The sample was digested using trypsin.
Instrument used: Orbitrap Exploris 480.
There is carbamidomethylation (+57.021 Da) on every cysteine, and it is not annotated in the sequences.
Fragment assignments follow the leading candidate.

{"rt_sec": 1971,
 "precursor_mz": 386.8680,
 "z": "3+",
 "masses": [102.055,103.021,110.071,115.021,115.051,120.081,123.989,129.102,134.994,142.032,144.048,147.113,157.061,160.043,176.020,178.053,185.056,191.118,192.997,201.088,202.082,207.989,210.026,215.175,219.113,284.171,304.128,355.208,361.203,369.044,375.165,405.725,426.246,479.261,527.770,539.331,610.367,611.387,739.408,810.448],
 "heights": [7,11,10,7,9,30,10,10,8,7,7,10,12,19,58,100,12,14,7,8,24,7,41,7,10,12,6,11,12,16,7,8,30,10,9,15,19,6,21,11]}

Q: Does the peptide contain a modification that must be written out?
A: Negative.

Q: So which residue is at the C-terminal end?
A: Lysine, i.e. K.

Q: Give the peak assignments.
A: y1 147.113; y2 284.171; y3 355.208; y4 426.246; y5 539.331; y6 610.367; y7 739.408; y8 810.448; y8++ 405.725; y9++ 479.261; b2 202.082; y1-H2O 129.102; y7-H2O++ 361.203; y10-NH3++ 527.770; b2-NH3 185.056; immonium E 102.055; immonium H 110.071; immonium F 120.081

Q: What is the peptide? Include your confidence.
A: SNFAEALAAHK
Conf.: 0.99

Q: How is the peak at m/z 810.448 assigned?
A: The peak at m/z 810.448 belongs to y8, i.e. the last 8 residues (AEALAAHK), charge 1+.

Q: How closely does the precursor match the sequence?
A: With a calculated m/z of 386.8683, the error comes to -0.6 ppm.

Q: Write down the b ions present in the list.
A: b2.

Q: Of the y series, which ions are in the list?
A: y1, y2, y3, y4, y5, y6, y7, y8 and y9.